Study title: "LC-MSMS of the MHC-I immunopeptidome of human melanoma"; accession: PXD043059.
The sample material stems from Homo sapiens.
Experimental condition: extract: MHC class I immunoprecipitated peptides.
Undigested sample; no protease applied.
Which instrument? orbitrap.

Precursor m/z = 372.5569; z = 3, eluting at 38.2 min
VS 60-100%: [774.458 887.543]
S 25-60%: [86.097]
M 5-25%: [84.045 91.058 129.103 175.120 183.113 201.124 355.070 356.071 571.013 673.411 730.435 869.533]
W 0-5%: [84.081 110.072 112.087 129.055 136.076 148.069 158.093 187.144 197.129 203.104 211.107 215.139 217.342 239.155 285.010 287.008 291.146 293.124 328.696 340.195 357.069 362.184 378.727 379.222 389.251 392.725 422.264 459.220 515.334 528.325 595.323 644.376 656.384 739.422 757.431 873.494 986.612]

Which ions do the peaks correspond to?
y1 (175.120); y3 (389.251); y5 (673.411); y6 (774.458); y7 (887.543); y8 (986.612); y1-17 (158.093); y4-17 (528.325); y5-17 (656.384); y5-17^2+ (328.696); y6-17 (757.431); y6-18^2+ (378.727); y6-17^2+ (379.222); y7-18 (869.533); b2-18 (211.107); a2 (201.124); int IT-28 (187.144); int IT-18 (197.129); int IT (215.139); E-18 immonium (84.045); L/I immonium (86.097); R-17 immonium (112.087)

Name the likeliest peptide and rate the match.
EVITQRLTR (99%)

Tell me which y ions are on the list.
y1, y3, y5, y6, y7 and y8.

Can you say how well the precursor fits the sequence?
The expected m/z is 372.5559, making the error +2.7 ppm.